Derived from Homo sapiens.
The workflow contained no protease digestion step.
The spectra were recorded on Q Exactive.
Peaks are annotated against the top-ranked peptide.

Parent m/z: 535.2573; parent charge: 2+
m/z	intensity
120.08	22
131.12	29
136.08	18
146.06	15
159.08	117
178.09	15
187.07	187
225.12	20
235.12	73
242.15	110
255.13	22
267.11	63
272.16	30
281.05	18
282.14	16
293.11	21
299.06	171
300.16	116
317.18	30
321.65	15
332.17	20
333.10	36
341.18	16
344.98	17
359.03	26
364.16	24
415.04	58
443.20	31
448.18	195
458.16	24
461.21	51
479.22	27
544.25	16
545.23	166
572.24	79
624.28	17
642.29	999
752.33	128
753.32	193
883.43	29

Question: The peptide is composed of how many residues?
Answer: It has 9 residues.

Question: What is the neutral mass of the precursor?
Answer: The neutral mass is 1068.500 Da, from (m/z − 1.00728) × 2.

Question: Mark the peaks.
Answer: 448.18 is y3 | 545.23 is y4 | 642.29 is y5 | 321.65 is y5^2 | 883.43 is y7 | 187.07 is b2 | 300.16 is b3 | 293.11 is y2-18 | 624.28 is y5-18 | 752.33 is y6-18 | 753.32 is y6-17 | 282.14 is b3-18 | 159.08 is a2 | 272.16 is a3 | 235.12 is PH internal | 242.15 is LQ internal | 267.11 is HE internal | 332.17 is PPH internal | 364.16 is PHE internal | 461.21 is PPHE internal | 136.08 is imm. Y

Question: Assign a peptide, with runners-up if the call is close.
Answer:
1) DALQPPHEY (very high, 99%)

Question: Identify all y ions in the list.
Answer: y3, y4, y5 and y7.